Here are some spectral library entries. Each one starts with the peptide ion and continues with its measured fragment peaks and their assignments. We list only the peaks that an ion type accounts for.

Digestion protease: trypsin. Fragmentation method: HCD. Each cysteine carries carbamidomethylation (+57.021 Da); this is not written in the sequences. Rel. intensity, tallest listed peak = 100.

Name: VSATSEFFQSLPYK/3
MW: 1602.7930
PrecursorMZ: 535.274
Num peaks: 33
120.081 100 imm. F
129.102 8 y1-H2O
130.086 6 y1-NH3
131.082 3 int SA-CO
136.076 10 imm. Y
147.113 12 y1
159.077 4 int SA
159.113 4 a2
169.098 3 b2-H2O
171.076 4 int TS-H2O
173.129 5 int SL-CO
183.149 4 int LP-CO
187.108 6 b2
189.088 3 int TS
199.072 3 int SE-H2O
201.124 6 int SL
211.145 3 int LP
217.082 5 int SE
233.129 15 int PY-CO
240.135 3 b3-H2O
261.124 10 int PY
276.135 4 int FQ
310.176 12 y2
359.197 5 b4
364.152 3 int SEF
407.229 52 y3
520.314 5 y4
557.259 3 b6-H2O
607.347 14 y5
717.397 3 y6-H2O
718.381 12 y6-NH3
735.406 10 y6
882.473 7 y7
Match probability: 0.99

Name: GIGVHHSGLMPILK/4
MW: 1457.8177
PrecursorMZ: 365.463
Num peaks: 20
104.053 80 imm. M
110.072 31 imm. H
129.103 86 y1-H2O
130.087 68 y1-NH3
143.118 65 a2
147.113 100 y1
171.113 9 b2
187.144 12 y3(2+)
235.670 11 y4(2+)
242.187 11 y2-H2O
260.197 66 y2
324.229 8 int PIL
373.191 13 b8(2+)
373.282 14 y3
395.205 11 int HSGL
429.734 11 b9(2+)
470.335 29 y4
660.358 7 a7
688.354 9 b7
745.374 15 b8
Match probability: 0.99

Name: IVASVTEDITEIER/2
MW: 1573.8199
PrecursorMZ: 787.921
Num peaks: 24
159.076 8 int AS
171.113 8 int VA
173.129 10 int VT-CO
175.119 29 y1
183.113 11 int VT-H2O
185.165 74 a2
201.124 18 int VT
213.160 73 b2
240.135 23 int VAS-H2O
258.145 12 int VAS
284.197 19 b3
304.162 9 y2
353.218 30 b4-H2O
371.230 12 b4
417.247 9 y3
546.287 8 y4
647.336 23 y5
760.424 28 y6
875.448 33 y7
1004.496 31 y8
1105.540 100 y9
1204.611 26 y10
1291.639 42 y11
1362.678 70 y12
Match probability: 0.99